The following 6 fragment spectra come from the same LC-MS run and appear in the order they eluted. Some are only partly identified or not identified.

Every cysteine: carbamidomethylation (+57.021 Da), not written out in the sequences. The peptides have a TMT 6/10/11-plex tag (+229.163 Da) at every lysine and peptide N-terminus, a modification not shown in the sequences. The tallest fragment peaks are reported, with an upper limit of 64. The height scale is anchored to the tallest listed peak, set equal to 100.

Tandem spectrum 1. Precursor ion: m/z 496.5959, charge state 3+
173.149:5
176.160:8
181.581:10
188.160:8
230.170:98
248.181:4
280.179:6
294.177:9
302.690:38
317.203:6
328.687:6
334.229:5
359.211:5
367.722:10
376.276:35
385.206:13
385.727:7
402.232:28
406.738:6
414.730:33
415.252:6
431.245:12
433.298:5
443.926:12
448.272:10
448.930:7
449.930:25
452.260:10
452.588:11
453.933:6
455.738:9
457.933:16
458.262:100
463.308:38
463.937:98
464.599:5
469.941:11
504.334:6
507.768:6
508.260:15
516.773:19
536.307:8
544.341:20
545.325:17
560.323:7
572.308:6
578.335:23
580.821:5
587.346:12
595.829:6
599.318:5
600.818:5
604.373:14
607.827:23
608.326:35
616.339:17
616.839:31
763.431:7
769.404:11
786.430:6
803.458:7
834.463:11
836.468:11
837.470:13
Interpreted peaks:
- 376.276: y1
- 463.308: y2
- 578.335: y3
- 367.722: y4²⁺
- 317.203: b1
- 431.245: b2
- 587.346: b3
- 294.177: b3²⁺
- 560.323: y3-H2O
- 359.211: y4-NH3²⁺
- 803.458: y5-H3PO4
- 402.232: y5-H3PO4²⁺
- 328.687: b4-H3PO4²⁺
- 406.738: b5-H3PO4²⁺
- 507.768: b7-H3PO4²⁺
- 463.937: prec-H3PO4³⁺
- 230.170: whole tag
Ranked matches: {"SNRS[Phospho]RDSK": "99%"}
Mods: phosphorylation on S4
Elemental formula: C51[13C]8H105N18[15N]2O22P
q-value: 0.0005
Observed mass: 1486.766 Da
Order not shown by the fragments: none

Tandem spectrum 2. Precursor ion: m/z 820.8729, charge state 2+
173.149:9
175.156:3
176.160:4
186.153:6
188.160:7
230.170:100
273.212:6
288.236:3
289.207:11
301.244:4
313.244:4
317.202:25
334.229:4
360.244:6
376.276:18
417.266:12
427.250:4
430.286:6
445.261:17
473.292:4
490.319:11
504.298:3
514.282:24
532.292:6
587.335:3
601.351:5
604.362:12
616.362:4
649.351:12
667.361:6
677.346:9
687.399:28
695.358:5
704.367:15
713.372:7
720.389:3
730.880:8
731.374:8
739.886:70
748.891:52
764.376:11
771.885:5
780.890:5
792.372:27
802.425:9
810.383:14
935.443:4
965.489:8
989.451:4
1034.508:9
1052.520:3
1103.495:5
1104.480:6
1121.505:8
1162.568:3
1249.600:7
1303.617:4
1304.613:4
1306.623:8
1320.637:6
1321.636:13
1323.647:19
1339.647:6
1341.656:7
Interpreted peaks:
- 376.276: y1
- 490.319: y2
- 604.362: y3
- 317.202: b1
- 445.261: b2
- 473.292: y2-NH3
- 587.335: y3-NH3
- 687.399: y4-CH4SO
- 802.425: y5-CH4SO
- 965.489: y6-CH4SO
- 427.250: b2-H2O
- 514.282: b3-H3PO4
- 677.346: b4-H3PO4
- 792.372: b5-H3PO4
- 289.207: a1
- 417.266: a2
- 771.885: prec-H3PO4²⁺
- 230.170: whole tag
Ranked matches: {"SQS[Phospho]YDM[Oxidation]NNK": "99%"}
Mods: phosphorylation on S3 and oxidation on M6
Elemental formula: C59[13C]8H108N15[15N]2O26PS
Observed mass: 1639.731 Da
Order not shown by the fragments: S3-M6

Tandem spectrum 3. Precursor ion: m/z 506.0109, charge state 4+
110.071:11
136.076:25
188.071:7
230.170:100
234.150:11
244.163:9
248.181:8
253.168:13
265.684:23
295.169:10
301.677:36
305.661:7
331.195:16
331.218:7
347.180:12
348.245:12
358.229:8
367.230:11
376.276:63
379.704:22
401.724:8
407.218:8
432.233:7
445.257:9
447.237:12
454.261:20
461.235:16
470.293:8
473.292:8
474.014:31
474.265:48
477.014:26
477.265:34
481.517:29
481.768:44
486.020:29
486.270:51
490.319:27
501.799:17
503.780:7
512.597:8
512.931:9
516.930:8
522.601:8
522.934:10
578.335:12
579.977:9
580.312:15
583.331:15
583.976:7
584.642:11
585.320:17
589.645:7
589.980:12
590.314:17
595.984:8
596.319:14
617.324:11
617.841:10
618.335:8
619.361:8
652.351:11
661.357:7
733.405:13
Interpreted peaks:
- 376.276: y1
- 490.319: y2
- 619.361: y3
- 733.405: y4
- 445.257: y5²⁺
- 501.799: y6²⁺
- 583.331: y7²⁺
- 331.218: b1
- 244.163: b2²⁺
- 301.677: b3²⁺
- 473.292: y2-NH3
- 617.841: y8-H3PO4²⁺
- 661.357: y9-H3PO4²⁺
- 470.293: b2-NH3
- 585.320: b3-NH3
- 379.704: b5-H3PO4²⁺
- 461.235: b6-H3PO4²⁺
- 481.517: prec-H3PO4⁴⁺
- 136.076: Imm-Y
- 230.170: whole tag
- 481.768: prec-H3PO4⁴⁺ isotope
Ranked matches: {"TRDSS[Phospho]YIRNENK": "85%", "TRDS[Phospho]SYIRNENK": "10%"}
The fragments leave the site open.
Mods: phosphorylation on S5
Elemental formula: C76[13C]8H140N23[15N]2O30P
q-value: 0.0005
Observed mass: 2020.014 Da
Order not shown by the fragments: S4-S5

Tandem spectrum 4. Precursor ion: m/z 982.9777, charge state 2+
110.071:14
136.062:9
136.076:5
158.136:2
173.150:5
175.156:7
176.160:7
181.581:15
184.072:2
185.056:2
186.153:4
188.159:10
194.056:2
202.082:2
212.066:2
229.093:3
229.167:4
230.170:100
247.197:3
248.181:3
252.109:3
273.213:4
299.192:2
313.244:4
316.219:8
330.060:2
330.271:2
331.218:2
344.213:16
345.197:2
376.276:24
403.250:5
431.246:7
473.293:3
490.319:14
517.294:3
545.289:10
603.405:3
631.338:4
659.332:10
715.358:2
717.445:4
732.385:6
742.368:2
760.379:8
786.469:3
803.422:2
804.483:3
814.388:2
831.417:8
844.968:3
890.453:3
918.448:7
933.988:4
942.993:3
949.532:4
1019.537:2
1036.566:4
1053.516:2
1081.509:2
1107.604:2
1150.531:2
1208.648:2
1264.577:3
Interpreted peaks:
- 376.276: y1
- 490.319: y2
- 603.405: y3
- 717.445: y4
- 344.213: b1
- 431.246: b2
- 545.289: b3
- 659.332: b4
- 760.379: b5
- 831.417: b6
- 918.448: b7
- 1081.509: b8
- 473.293: y2-NH3
- 786.469: y5-H3PO4
- 949.532: y6-H3PO4
- 1036.566: y7-H3PO4
- 1107.604: y8-H3PO4
- 1208.648: y9-H3PO4
- 742.368: b5-H2O
- 814.388: b6-NH3
- 1150.531: b9-H3PO4
- 1264.577: b10-H3PO4
- 316.219: a1
- 403.250: a2
- 517.294: a3
- 631.338: a4
- 732.385: a5
- 803.422: a6
- 890.453: a7
- 1053.516: a8
- 933.988: prec-H3PO4²⁺
- 136.076: Imm-Y
- 230.170: whole tag
Ranked matches: {"NSNNTASYS[Phospho]NINK": "99%"}
Mods: phosphorylation on S9
Elemental formula: C73[13C]8H132N21[15N]2O31P
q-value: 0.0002
Observed mass: 1963.941 Da
Order not shown by the fragments: none

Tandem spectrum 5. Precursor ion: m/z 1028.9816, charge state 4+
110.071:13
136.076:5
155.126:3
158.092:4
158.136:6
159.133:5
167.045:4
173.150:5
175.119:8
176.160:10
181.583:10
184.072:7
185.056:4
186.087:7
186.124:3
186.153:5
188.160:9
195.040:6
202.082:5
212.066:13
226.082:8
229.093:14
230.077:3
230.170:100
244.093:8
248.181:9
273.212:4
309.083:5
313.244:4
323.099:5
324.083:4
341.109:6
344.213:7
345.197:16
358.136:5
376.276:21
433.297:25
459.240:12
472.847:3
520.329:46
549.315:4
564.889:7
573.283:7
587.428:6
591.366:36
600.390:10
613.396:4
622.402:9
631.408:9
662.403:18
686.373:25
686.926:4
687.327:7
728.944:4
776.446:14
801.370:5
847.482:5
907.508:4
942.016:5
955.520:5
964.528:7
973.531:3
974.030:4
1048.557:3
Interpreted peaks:
- 376.276: y1
- 433.297: y2
- 520.329: y3
- 591.366: y4
- 662.403: y5
- 776.446: y6
- 847.482: y7
- 1048.557: y9
- 587.428: b1
- 472.847: b2²⁺
- 564.889: b4-H3PO4²⁺
- 622.402: b5-H3PO4²⁺
- 686.926: b6-H3PO4²⁺
- 358.136: int(ENN)
- 230.170: whole tag
Ranked matches: {"KKTT[Phospho]DET[Phospho]ENNNVENNEANGDSNANAASGK": "40%", "KKT[Phospho]TDET[Phospho]ENNNVENNEANGDSNANAASGK": "40%"}
The fragments leave the site open.
Observed mass: 4111.897 Da

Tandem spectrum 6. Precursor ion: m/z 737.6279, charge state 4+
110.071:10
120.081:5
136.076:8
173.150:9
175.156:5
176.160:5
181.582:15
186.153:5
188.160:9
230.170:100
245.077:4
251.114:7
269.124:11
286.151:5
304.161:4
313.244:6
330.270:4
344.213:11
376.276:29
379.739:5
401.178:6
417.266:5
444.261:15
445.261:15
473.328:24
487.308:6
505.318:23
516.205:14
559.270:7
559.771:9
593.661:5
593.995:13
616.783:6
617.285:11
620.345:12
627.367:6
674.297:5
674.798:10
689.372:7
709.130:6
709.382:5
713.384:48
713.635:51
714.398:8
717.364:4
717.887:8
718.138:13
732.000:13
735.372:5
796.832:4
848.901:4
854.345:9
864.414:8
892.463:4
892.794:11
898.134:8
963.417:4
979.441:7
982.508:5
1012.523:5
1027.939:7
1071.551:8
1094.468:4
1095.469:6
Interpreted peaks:
- 376.276: y1
- 473.328: y2
- 379.739: y4²⁺
- 444.261: y5²⁺
- 593.661: y10³⁺
- 344.213: b1
- 445.261: b2
- 627.367: b4-H3PO4
- 714.398: b5-H3PO4
- 1071.551: b8-H3PO4
- 417.266: a2
- 120.081: Imm-F
- 230.170: whole tag
Ranked matches: {"NTLS[Phospho]SIEDEEKFEEREPK": "70%", "NTLSS[Phospho]IEDEEKFEEREPK": "25%"}
The fragments leave the site open.
Observed mass: 2946.482 Da

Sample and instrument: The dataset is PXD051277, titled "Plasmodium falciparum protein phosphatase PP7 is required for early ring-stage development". The sample material stems from Plasmodium falciparum 3D7. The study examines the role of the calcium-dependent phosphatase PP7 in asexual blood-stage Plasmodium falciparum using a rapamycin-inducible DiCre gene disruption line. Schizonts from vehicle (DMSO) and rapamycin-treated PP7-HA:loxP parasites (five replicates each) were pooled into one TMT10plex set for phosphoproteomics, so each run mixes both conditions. Enzyme: trypsin. Instrument: Orbitrap Eclipse; fragmentation: HCD.